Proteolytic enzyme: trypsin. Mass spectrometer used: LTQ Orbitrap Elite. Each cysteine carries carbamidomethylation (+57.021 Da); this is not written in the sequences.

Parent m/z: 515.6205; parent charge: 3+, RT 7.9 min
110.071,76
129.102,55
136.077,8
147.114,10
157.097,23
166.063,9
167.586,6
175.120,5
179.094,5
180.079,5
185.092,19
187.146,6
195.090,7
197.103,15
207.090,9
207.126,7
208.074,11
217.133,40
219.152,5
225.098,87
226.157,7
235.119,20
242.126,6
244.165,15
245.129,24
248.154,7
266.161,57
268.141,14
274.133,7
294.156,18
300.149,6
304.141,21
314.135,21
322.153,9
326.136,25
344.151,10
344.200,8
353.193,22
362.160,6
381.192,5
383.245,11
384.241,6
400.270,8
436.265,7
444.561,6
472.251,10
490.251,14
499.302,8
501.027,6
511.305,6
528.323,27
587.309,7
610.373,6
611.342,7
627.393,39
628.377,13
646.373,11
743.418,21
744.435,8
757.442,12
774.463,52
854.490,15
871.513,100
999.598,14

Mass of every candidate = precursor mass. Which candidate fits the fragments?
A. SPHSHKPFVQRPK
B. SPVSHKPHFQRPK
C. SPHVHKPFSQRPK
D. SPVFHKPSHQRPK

Best fit: A

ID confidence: very high
Fragment ions:
| m/z | ion |
|---|---|
| 147.114 | y1 |
| 244.165 | y2 |
| 400.270 | y3 |
| 528.323 | y4 |
| 627.393 | y5 |
| 774.463 | y6 |
| 871.513 | y7 |
| 436.265 | y7++ |
| 999.598 | y8 |
| 185.092 | b2 |
| 322.153 | b3 |
| 129.102 | y1-H2O |
| 226.157 | y2-H2O |
| 383.245 | y3-NH3 |
| 511.305 | y4-NH3 |
| 610.373 | y5-NH3 |
| 757.442 | y6-NH3 |
| 854.490 | y7-NH3 |
| 304.141 | b3-H2O |
| 157.097 | a2 |
| 294.156 | a3 |
| 197.103 | internal HS-CO |
| 217.133 | internal PF-CO |
| 225.098 | internal HS |
| 235.119 | internal PH |
| 245.129 | internal PF |
| 266.161 | internal HK |
| 353.193 | internal SHK |
| 362.160 | internal HSH |
| 490.251 | internal HSHK |
| 110.071 | H immonium |